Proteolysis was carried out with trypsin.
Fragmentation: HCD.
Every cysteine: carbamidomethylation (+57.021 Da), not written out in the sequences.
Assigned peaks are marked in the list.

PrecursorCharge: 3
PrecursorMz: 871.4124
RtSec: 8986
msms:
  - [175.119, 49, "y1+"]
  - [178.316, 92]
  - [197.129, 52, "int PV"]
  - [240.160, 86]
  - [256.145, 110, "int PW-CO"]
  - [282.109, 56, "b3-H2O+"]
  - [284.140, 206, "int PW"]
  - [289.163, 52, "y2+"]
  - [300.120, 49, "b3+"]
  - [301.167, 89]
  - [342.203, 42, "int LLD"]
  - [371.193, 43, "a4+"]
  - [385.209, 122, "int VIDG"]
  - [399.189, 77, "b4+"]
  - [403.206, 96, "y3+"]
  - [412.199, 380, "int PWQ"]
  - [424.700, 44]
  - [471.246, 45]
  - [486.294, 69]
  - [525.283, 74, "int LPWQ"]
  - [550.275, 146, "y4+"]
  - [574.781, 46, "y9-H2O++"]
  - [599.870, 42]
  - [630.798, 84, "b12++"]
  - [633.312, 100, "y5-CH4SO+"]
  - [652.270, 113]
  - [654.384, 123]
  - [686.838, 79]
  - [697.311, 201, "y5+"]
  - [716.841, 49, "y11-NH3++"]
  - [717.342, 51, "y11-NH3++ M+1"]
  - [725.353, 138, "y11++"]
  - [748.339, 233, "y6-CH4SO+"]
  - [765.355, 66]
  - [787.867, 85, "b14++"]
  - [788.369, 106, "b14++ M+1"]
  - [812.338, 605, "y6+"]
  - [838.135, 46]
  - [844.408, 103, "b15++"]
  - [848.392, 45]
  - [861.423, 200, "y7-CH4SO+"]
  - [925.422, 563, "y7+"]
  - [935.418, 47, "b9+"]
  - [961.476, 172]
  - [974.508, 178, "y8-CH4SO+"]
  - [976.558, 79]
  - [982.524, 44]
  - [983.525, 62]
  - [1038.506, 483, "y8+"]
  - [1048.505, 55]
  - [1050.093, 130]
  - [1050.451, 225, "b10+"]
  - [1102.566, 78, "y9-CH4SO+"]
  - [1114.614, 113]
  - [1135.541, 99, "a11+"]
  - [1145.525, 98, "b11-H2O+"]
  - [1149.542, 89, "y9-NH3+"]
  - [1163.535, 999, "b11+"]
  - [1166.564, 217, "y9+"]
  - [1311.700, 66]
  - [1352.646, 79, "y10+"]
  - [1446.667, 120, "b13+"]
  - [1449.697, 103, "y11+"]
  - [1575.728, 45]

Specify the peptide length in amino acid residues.
Its length is 22 residues.

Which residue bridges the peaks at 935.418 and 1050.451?
That is a gap of 115.033, so it matches aspartate (D) (residue mass 115.027).

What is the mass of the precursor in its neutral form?
The m/z less the proton mass (1.00728), all multiplied by 3, is 2611.215 Da.

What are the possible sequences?
* DSPVIDGHNDLPWQLLDM(+15.99)FNNR, 99%